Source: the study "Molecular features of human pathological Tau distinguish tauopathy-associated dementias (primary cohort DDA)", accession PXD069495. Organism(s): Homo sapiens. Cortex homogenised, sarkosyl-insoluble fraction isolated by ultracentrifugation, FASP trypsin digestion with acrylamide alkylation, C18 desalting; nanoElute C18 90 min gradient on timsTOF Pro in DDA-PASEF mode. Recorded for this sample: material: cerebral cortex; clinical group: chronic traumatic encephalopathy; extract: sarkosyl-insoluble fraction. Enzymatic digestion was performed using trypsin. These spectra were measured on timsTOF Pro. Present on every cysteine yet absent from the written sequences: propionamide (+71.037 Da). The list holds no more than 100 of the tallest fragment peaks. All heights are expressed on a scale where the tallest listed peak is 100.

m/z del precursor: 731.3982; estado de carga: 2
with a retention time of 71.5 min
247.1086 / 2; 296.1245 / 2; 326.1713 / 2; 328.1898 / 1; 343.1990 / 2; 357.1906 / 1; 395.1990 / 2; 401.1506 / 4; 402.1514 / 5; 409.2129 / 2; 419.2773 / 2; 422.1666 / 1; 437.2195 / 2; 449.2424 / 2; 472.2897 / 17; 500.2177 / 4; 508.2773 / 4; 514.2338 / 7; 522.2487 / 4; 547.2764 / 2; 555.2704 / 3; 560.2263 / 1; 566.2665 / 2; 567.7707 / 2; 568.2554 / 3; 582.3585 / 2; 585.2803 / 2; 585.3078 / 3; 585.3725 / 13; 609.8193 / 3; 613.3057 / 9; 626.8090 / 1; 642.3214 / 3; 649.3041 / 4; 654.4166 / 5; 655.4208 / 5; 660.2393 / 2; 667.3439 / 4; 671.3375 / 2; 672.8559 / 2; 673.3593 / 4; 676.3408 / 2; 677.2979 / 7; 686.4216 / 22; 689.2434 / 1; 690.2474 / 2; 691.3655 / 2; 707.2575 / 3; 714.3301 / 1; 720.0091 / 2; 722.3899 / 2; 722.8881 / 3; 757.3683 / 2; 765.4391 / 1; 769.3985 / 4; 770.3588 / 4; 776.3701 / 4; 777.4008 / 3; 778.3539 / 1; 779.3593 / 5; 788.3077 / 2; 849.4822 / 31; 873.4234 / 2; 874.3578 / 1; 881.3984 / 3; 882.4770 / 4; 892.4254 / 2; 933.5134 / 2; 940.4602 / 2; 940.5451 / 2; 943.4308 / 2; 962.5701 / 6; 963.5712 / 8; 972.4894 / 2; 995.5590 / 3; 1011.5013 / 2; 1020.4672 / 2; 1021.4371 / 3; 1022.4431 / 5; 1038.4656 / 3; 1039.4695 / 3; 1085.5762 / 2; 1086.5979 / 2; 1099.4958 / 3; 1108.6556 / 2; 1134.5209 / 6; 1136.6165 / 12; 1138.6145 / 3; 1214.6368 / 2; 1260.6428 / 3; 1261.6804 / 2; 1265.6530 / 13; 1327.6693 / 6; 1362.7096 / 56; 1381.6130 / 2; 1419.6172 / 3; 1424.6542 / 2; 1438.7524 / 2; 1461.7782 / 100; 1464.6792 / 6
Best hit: VPECLYTLPSLR
Posterior probability: 99%
Also possible: n/a
Molecular formula: C66H108N16O19S
Bonds covered: 8 of 11
Source protein: Protein flightless-1 homolog (FLII, Q13045)
Location: 238-249
Observed mass: 1460.782 Da
Stretches of unproven order: P9-R12
Identified fragments:
  1461.7782 precursor+
  1362.7096 y11+
  849.4822 y7+
  686.4216 y6+
  472.2897 y4+
  1265.6530 y10+
  585.3725 y5+
  1136.6165 y9+
  613.3057 b5+
  677.2979 int(PECLY)
  514.2338 int(PECL)
  962.5701 y8+
  500.2177 b4+
  401.1506 int(PEC)
  776.3701 b6+
  585.3078 a5+
  972.4894 b8-H2O+
  326.1713 b3+
  672.8559 y11-H2O++
  722.3899 precursor-H2O++